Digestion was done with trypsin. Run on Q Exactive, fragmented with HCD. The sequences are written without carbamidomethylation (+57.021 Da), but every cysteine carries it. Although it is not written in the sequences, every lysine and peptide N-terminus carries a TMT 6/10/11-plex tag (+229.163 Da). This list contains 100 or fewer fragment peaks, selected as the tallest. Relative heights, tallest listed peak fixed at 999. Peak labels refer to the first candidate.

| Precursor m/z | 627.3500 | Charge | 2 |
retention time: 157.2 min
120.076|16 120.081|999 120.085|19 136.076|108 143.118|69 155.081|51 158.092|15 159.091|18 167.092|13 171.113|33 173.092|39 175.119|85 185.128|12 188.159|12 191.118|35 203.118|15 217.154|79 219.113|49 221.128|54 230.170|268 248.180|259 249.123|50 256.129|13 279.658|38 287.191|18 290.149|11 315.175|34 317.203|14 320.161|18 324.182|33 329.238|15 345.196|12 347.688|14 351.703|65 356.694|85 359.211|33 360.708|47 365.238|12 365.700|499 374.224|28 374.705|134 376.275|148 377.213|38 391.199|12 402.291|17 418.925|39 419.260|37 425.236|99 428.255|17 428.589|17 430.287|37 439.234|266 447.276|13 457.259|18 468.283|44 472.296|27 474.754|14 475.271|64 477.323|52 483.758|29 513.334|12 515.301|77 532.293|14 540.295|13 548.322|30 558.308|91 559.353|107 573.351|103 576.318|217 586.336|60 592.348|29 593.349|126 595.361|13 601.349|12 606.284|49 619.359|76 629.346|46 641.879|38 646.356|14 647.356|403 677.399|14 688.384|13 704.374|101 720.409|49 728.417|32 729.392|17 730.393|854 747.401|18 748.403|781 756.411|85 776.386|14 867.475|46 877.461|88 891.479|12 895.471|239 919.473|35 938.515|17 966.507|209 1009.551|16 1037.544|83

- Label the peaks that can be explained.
  217.154 [y(2)], 287.191 [b(1)], 374.224 [b(2)], 475.271 [b(3)], 576.318 [b(4)], 647.356 [b(5)], 748.403 [b(6)], 895.471 [b(7)], 966.507 [b(8)], 1037.544 [b(9)], 457.259 [b(3)-H2O], 558.308 [b(4)-H2O], 629.346 [b(5)-H2O], 730.393 [b(6)-H2O], 877.461 [b(7)-H2O], 447.276 [a(3)], 548.322 [a(4)], 619.359 [a(5)], 720.409 [a(6)], 867.475 [a(7)], 938.515 [a(8)], 1009.551 [a(9)], 143.118 [AV-CO internal], 155.081 [TA-H2O internal], 171.113 [AV internal], 173.092 [TA internal], 191.118 [FA-CO internal], 219.113 [FA internal], 221.128 [TF-CO internal], 249.123 [TF internal], 290.149 [FAA internal], 320.161 [ATF internal], 391.199 [ATFA internal], 120.081 [immonium F], 230.170 [intact tag]

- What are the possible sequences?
  GSTTATFAAVV
Reliability: firm
Close rivals: n/a

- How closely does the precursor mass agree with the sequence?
  The m/z should be 627.3506 in theory, so the error is -0.9 ppm.

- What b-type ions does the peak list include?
  b1, b2, b3, b4, b5, b6, b7, b8 and b9.

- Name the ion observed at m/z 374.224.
  m/z 374.224, ion b(2), the first 2 residues (GS), charge 1+.